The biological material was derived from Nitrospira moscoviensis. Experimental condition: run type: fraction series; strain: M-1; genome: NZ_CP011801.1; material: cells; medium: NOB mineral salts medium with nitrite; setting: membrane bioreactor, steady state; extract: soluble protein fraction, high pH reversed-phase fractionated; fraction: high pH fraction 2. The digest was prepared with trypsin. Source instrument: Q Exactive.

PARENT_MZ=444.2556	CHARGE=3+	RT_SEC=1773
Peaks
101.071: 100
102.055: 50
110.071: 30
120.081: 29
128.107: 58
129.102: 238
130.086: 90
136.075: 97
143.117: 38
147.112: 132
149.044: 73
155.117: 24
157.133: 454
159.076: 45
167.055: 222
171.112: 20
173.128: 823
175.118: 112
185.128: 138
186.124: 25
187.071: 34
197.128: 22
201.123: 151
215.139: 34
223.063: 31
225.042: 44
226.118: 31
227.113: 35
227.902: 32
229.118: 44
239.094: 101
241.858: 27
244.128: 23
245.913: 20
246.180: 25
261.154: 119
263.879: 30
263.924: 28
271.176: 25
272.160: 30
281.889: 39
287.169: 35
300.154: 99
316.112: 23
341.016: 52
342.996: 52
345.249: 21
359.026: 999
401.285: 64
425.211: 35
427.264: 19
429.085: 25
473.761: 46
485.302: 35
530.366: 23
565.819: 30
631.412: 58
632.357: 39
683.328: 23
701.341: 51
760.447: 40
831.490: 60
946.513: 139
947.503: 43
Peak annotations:
102.055 Imm-E
129.102 y1-H2O
130.086 y1-NH3
147.112 y1
173.128 y3(2+)
201.123 b2
246.180 y2
272.160 b3
287.169 internal-TGK
300.154 internal-AID
316.112 internal-DAE
345.249 y3
473.761 y9(2+)
530.366 y5
565.819 y11(2+)
631.412 y6
760.447 y7
831.490 y8
946.513 y9
Ranked matches:
- TVAIDAETGKVVK (99%)
Modifications: none
Formula: C58H103N15O20
Share of listed intensity explained: 37%
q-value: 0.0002
Protein: PepSY domain-containing protein (NITMOv2_2572, A0A0K2GDF8)
Organism: Nitrospira moscoviensis
Order not shown by the fragments: T1-V2, G9-K10